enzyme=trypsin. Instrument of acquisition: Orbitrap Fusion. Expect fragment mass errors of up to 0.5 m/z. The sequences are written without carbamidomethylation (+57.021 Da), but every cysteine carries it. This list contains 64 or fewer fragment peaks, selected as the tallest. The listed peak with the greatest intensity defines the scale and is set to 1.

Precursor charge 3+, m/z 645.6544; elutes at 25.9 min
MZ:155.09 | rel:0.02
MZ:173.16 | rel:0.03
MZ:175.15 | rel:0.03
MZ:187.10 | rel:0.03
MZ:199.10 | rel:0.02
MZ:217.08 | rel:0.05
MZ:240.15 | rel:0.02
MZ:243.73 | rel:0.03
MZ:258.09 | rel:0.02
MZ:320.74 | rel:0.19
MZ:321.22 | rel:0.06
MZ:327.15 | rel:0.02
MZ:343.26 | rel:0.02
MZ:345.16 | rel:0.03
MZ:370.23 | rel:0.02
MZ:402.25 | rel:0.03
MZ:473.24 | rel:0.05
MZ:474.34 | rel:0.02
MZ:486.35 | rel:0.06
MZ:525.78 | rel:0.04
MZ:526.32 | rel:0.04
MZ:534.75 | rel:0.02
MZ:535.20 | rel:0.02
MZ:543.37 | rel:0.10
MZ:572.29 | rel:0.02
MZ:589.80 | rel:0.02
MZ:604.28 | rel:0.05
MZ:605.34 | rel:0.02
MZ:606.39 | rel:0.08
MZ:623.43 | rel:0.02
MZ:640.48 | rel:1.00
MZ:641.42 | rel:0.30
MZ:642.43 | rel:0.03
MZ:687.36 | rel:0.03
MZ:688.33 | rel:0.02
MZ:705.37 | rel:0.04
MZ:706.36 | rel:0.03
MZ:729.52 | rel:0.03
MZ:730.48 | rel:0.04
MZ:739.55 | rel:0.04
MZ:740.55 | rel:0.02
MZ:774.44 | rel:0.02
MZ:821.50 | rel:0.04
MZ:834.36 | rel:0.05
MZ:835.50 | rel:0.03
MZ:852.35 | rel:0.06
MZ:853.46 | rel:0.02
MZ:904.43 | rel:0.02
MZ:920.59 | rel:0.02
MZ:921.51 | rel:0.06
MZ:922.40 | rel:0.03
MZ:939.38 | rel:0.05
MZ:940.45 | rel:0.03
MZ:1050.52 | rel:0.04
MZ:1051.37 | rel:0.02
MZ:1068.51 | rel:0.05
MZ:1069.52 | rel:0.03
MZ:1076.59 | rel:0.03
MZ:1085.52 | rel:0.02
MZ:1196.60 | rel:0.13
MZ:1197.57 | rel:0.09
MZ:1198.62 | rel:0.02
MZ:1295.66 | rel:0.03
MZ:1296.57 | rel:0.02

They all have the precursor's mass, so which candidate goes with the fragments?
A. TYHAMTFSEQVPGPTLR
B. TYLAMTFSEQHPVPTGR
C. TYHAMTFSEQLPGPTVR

Answer: A
Ion matches (b and y): 19 for A, 3 for B and 13 for C.

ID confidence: firm, 99%
Assignments: 175.15 = y1, 243.73 = y4^2+, 320.74 = y6^2+, 402.25 = b3, 473.24 = b4, 474.34 = b4 13C, 486.35 = y4, 525.78 = b9-H2O^2+, 534.75 = b9^2+, 543.37 = y5, 589.80 = b10-H2O^2+, 604.28 = b5, 605.34 = b5 13C, 623.43 = y6-NH3, 640.48 = y6, 641.42 = y6 13C, 687.36 = b6-H2O, 705.37 = b6, 739.55 = y7, 740.55 = y7 13C, 834.36 = b7-H2O, 835.50 = b7-H2O 13C, 852.35 = b7, 853.46 = b7 13C, 921.51 = b8-H2O, 922.40 = b8-H2O 13C, 939.38 = b8, 940.45 = b8 13C, 1050.52 = b9-H2O, 1051.37 = b9-H2O 13C, 1068.51 = b9, 1069.52 = b9 13C, 1196.60 = b10, 1197.57 = b10 13C, 1295.66 = b11, 1296.57 = b11 13C